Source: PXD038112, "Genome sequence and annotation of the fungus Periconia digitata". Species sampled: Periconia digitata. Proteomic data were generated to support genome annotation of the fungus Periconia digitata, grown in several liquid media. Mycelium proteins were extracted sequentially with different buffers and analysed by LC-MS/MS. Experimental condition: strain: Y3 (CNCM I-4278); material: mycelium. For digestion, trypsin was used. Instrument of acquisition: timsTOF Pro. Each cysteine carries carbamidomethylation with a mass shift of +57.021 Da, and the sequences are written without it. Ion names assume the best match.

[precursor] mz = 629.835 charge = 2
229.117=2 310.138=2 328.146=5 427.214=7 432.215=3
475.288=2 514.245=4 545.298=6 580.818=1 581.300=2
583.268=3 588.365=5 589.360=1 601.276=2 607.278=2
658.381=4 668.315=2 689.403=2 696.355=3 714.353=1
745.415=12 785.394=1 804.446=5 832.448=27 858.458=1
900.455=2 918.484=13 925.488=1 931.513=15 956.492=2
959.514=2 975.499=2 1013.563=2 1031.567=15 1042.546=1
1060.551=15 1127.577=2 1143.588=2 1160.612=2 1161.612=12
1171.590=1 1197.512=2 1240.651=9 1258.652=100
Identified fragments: y_3 +EQR (432.215), y_4 +L (545.298), y_5 +I (658.381), y_6 +S (745.415), y_7 +S (832.448), y_8 +V (931.513), y_9 +E (1060.551), y_10 +T (1161.612), y_10²⁺ (581.300), b_3 +PTE (328.146), b_4 +V (427.214), b_5 +S (514.245), b_6 +S (601.276), b_7 +I (714.353), b_9 +LE (956.492), y_9-H2O (1042.546), y_10-H2O (1143.588), b_3-H2O (310.138), b_6-H2O (583.268), b_7-H2O (696.355), prec (1258.652), internal-EV (229.117)
Likeliest peptide: PTEVSSILEQR
ID confidence: very strong
Next best: nothing close
PTMs: none; Calculated mass: 1257.6565 Da; Matched intensity: 75%; Backbone bonds with an ion: 9 of 10; Protein's organism: Periconia digitata; Observed mass: 1257.655 Da; Termini: one end was not made by the enzyme